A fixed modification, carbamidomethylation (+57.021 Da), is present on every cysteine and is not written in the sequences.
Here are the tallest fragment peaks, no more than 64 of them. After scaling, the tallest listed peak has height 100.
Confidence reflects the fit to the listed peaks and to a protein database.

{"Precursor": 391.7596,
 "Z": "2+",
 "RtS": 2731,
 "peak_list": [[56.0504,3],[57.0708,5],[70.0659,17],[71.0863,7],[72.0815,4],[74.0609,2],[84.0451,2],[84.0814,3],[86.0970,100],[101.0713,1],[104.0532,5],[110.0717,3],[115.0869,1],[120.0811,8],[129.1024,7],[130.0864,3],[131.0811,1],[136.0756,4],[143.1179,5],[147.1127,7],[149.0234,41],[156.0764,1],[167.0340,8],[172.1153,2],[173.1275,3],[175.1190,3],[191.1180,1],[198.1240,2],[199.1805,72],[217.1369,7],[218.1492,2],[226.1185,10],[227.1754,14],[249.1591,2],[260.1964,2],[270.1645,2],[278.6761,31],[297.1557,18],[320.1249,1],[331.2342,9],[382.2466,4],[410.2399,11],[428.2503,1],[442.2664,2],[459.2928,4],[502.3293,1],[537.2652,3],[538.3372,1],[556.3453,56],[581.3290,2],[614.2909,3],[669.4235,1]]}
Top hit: LLPQALK (99%)
Modifications: none
Chemical formula: C37H67N9O9
Calculated mass: 781.5062 Da
Precursor mass error: -1.9 ppm
Bonds covered: 6 of 6
Peak annotations:
86.0970: L/I immonium
199.1805: a2
556.3453: y5
278.6761: y5(2+)
297.1557: internal-PQA
70.0659: P immonium
227.1754: b2
410.2399: internal-LPQA
226.1185: internal-PQ
331.2342: y3
129.1024: y1-H2O
147.1127: y1
459.2928: y4
84.0814: K-NH3 immonium
130.0864: y1-NH3
270.1645: y5-NH3(2+)
442.2664: y4-NH3
84.0451: Q-NH3 immonium
198.1240: internal-PQ-CO
260.1964: y2
101.0713: Q immonium
669.4235: y6

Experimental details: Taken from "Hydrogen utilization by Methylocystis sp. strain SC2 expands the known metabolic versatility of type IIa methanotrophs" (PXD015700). The sample is from Methylocystis hydrogenophila. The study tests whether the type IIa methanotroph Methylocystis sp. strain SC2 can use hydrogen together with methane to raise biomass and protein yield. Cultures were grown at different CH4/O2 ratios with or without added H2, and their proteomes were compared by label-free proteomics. The sample: strain: SC2; material: cells. Digested with trypsin. Instrument = Q Exactive.